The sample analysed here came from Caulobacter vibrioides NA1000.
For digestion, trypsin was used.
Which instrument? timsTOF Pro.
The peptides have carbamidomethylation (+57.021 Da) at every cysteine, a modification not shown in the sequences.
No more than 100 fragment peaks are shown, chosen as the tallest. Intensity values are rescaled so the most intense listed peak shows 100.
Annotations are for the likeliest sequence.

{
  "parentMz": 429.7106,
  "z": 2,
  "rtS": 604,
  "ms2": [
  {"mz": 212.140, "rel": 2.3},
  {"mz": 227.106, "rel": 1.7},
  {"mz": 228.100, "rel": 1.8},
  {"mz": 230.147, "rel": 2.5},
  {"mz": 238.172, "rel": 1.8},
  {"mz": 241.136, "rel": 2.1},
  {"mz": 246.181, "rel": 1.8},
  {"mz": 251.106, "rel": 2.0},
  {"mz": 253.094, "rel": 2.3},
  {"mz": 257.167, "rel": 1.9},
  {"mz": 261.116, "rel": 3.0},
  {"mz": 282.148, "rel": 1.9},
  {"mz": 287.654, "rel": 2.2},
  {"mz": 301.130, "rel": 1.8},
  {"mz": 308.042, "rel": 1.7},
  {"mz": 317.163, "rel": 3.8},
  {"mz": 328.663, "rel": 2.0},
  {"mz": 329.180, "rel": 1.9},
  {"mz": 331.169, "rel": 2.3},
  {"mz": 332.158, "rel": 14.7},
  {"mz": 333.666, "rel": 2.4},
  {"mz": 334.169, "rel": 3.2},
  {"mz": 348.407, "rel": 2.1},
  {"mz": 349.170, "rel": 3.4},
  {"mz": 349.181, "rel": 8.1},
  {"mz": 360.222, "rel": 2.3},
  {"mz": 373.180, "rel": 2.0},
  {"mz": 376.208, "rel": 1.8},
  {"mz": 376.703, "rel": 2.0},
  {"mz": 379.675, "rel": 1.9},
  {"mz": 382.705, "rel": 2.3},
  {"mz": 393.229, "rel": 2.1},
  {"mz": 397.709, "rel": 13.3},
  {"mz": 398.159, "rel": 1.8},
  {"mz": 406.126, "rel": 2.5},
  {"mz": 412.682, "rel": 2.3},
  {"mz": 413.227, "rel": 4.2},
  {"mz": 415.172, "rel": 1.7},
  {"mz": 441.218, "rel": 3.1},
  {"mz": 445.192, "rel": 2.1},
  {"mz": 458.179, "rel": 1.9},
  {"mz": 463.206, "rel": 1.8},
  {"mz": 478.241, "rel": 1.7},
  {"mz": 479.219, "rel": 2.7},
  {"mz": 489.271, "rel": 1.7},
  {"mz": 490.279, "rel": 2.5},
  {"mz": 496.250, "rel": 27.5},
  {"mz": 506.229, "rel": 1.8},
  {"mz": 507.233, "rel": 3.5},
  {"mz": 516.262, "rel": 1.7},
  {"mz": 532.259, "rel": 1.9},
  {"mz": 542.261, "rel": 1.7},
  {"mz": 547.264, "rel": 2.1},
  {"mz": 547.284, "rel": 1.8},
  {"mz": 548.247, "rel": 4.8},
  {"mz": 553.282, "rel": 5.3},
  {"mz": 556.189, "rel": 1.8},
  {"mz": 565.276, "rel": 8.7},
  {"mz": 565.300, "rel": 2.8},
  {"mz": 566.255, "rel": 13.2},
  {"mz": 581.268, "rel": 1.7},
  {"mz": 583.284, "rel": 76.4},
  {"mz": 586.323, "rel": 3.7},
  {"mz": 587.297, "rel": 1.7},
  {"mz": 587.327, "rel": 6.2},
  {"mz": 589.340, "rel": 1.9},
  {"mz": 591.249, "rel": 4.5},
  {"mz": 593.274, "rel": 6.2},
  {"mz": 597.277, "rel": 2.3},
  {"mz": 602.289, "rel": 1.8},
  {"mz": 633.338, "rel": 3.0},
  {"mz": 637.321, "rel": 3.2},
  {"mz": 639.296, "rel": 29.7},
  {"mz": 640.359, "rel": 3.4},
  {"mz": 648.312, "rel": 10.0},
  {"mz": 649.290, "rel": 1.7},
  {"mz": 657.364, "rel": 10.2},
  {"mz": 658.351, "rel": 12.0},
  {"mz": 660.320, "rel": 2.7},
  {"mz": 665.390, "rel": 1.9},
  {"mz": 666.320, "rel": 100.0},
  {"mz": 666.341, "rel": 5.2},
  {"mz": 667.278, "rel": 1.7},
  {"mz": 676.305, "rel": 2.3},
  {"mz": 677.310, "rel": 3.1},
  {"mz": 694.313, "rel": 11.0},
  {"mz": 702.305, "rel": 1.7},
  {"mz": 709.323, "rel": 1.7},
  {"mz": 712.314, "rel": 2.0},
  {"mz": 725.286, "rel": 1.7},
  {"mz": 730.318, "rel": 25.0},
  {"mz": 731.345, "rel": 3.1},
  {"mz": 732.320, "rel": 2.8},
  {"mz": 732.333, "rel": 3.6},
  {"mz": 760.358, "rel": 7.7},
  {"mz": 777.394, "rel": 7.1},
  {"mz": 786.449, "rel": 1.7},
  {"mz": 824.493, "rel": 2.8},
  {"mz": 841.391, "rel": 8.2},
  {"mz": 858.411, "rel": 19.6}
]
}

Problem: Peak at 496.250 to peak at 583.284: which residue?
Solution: The step is 87.034; serine (S) has residue mass 87.032 and matches it.

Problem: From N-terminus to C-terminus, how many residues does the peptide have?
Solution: Number of residues: 7.

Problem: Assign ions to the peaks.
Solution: b2-CH4SO = 212.140 | y3-H2O = 331.169 | y3-NH3 = 332.158 | y3 = 349.181 | parent-CH4SO²⁺ = 397.709 | y4-H2O = 478.241 | y4-NH3 = 479.219 | y4 = 496.250 | y5-H2O = 565.276 | y5-NH3 = 566.255 | y5 = 583.284 | b5 = 597.277 | y6-CH4SO = 666.320 | b6-NH3 = 667.278 | y6-H2O = 712.314 | y6 = 730.318 | parent = 858.411

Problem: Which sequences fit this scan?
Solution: KM[Oxidation]SFSSR (99%)

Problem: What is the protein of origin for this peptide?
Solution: Deoxyhypusine synthase-like protein (CC_0359, Q9AB72), residues 54 to 60.